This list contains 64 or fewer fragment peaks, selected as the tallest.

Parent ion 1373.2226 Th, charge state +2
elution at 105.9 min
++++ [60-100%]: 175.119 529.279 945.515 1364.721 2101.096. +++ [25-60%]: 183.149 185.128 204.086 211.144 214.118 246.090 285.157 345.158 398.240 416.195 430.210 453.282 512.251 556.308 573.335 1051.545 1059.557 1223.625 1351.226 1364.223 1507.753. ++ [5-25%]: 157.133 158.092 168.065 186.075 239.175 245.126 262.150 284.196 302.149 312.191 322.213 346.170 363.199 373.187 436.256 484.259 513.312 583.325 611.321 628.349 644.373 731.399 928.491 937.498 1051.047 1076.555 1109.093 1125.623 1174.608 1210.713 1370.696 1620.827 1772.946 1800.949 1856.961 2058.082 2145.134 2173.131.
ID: LAVNMVPFPRLHFFMPGFAPLTSR, 90%
Mods: none
Formula: C131H197N33O28S2
Theoretical neutral mass: 2744.4447 Da
Precursor error: -5.1 ppm
Explained intensity: 84%
Neutral mass: 2744.431 Da
Identified fragments:
ion	m/z
y1+	175.119
y2+	262.150
y3+	363.199
y5+	573.335
y6+	644.373
y9+	945.515
y10+	1076.555
y11+	1223.625
y12+	1370.696
y13+	1507.753
y14+	1620.827
y16++	937.498
y18++	1059.557
y19++	1109.093
y20++	1174.608
b2+	185.128
b3+	284.196
b4+	398.240
b5+	529.279
b6+	628.349
b10+	1125.623
b15+	1800.949
b18++	1051.545
b19+	2173.131
y1-NH3+	158.092
y2-NH3+	245.126
y3-NH3+	346.170
y5-NH3+	556.308
y9-NH3+	928.491
y16-NH3+	1856.961
y18-NH3+	2101.096
y18-NH3++	1051.047
b5-NH3+	512.251
b6-NH3+	611.321
a2+	157.133
a15+	1772.946
a19+	2145.134
parent-H2O++	1364.223
parent-NH3++	1364.721
internal-PL-CO	183.149
internal-PL	211.144
internal-VN	214.118
internal-NM	246.090
internal-AVN	285.157
internal-PGF	302.149
internal-PLT	312.191
internal-VNM	345.158
internal-PGFA	373.187
internal-AVNM	416.195
internal-PGFAPL	583.325

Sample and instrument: Origin (species): Equus caballus. Plasma lysed in Na2CO3 with inhibitors, sonicated, urea/thiourea denatured, reduced (DTT), alkylated (iodoacetamide), Lys-C/trypsin digested, lipids precipitated with formic acid, desalted; processed in batches of 12; LC-MS/MS on Orbitrap (Exactive Plus / Exploris 480). Protein digestion was performed with trypsin. The experiment used HCD for fragmentation.